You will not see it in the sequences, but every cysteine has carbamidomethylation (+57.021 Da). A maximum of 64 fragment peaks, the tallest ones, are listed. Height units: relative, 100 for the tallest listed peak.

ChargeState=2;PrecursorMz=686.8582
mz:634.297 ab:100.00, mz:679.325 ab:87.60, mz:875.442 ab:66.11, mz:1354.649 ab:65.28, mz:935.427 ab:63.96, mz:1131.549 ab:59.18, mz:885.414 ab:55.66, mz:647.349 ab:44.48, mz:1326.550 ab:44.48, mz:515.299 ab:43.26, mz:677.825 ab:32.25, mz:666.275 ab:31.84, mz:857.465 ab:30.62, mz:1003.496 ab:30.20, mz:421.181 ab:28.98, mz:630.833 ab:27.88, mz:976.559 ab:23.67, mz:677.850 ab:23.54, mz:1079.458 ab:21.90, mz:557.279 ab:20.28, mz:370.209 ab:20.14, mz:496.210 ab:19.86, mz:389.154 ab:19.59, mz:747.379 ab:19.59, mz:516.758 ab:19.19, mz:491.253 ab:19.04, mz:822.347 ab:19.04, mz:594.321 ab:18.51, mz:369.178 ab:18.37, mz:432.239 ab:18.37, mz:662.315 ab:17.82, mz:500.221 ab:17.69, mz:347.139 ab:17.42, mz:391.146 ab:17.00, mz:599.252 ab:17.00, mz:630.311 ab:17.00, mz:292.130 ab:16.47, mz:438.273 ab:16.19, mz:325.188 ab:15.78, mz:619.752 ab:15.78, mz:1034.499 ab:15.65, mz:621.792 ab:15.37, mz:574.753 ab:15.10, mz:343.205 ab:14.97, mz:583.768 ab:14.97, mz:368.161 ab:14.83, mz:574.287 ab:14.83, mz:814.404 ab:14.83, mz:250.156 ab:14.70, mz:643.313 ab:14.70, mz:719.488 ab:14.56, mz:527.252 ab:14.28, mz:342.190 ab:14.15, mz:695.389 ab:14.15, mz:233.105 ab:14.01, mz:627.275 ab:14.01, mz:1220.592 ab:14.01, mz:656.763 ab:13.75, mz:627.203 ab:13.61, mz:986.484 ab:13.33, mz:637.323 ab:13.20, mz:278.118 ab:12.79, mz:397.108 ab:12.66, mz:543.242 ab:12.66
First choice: IQQQQIGECLR, probability 99%
Precursor mass error: +6.5 ppm | Bond coverage: 6 of 10 | Measured neutral mass: 1371.702 Da | Residues whose order the peaks leave open: G7-R11
Annotated peaks:
634.297	y5
875.442	y7
1131.549	y9
1003.496	y8
677.850	p-H2O²⁺
557.279	y9-H2O²⁺
370.209	b3
747.379	y6
630.311	y10²⁺
621.792	y10-NH3²⁺

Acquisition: Digestion protease: trypsin. Instrument of acquisition: timsTOF Pro.